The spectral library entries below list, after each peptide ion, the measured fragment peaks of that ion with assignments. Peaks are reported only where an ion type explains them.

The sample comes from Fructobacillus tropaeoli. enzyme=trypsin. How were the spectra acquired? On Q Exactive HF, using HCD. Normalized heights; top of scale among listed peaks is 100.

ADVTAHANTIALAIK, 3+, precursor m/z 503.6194
> 72.081 77 = immonium V
> 74.061 5 = y1++
> 84.081 11 = immonium K-NH3
> 86.097 100 = immonium L/I
> 88.040 5 = immonium D
> 110.072 20 = immonium H
> 129.102 15 = y1-H2O+
> 130.086 12 = y1-NH3+
> 147.113 23 = y1+
> 157.134 9 = int IA-CO
> 159.077 17 = a2+
> 173.092 3 = int TA
> 173.129 2 = int VT-CO
> 181.108 3 = int AH-CO
> 185.128 7 = int IA
> 187.071 14 = b2+
> 187.108 5 = int DV-CO
> 201.123 4 = int VT
> 209.104 7 = int AH
> 215.102 2 = int DV
> 256.165 5 = int ALA
> 258.145 3 = a3+
> 260.197 10 = y2+
> 286.139 2 = b3+
> 310.150 3 = int TAH
> 331.235 6 = y3+
> 444.317 3 = y4+
> 515.358 6 = y5+
Confidence in the match: 99%

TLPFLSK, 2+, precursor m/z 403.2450
> 70.066 22 = immonium P
> 74.061 4 = a1+
> 84.081 4 = immonium K-NH3
> 86.097 18 = immonium L/I
> 120.081 4 = immonium F
> 129.102 5 = y1-H2O+
> 130.086 2 = y1-NH3+
> 147.113 6 = y1+
> 187.144 100 = a2+
> 201.123 1 = int LS
> 215.139 9 = b2+
> 216.134 2 = y2-H2O+
> 217.133 11 = int PF-CO
> 234.145 11 = y2+
> 245.128 25 = int PF
> 261.160 1 = int FL
> 296.178 4 = y5++
> 329.217 1 = y3-H2O+
> 347.229 11 = y3+
> 358.212 9 = int LPF
> 445.244 3 = int PFLS
> 494.297 7 = y4+
> 573.340 1 = y5-H2O+
> 591.349 19 = y5+
Confidence in the match: 99%

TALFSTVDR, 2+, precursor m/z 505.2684
> 60.045 2 = immonium S
> 72.081 30 = immonium V
> 74.061 28 = a1+
> 86.097 100 = immonium L/I
> 120.081 51 = immonium F
> 145.097 74 = a2+
> 157.134 5 = int AL-CO
> 158.092 2 = y1-NH3+
> 173.092 78 = b2+
> 173.128 3 = int TV-CO
> 175.119 31 = y1+
> 185.128 3 = int AL
> 201.123 2 = int TV
> 233.165 18 = int LF-CO
> 235.107 2 = int FS
> 237.124 4 = y4-NH3++
> 261.160 6 = int LF
> 268.169 2 = b3-H2O+
> 273.119 3 = y2-NH3+
> 286.176 16 = b3+
> 290.146 2 = y2+
> 389.213 3 = y3+
> 490.261 8 = y4+
> 577.294 40 = y5+
> 724.359 25 = y6+
> 837.438 5 = y7+
Confidence in the match: 99%

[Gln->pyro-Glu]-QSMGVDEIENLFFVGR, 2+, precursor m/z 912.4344
> 72.081 62 = immonium V
> 84.044 7 = a1+
> 86.097 71 = immonium L/I
> 102.055 8 = immonium E
> 104.053 13 = immonium M
> 120.081 12 = immonium F
> 175.118 11 = y1+
> 215.113 10 = y2-NH3+
> 232.140 100 = y2+
> 245.074 6 = int DE
> 272.122 13 = int GVD
> 312.101 11 = b3-H2O+
> 330.111 29 = b3+
> 331.208 30 = y3+
> 387.133 66 = b4+
> 403.163 7 = int MGVD
> 458.208 30 = a5+
> 478.278 45 = y4+
> 486.201 24 = b5+
> 625.342 25 = y5+
Confidence in the match: 99%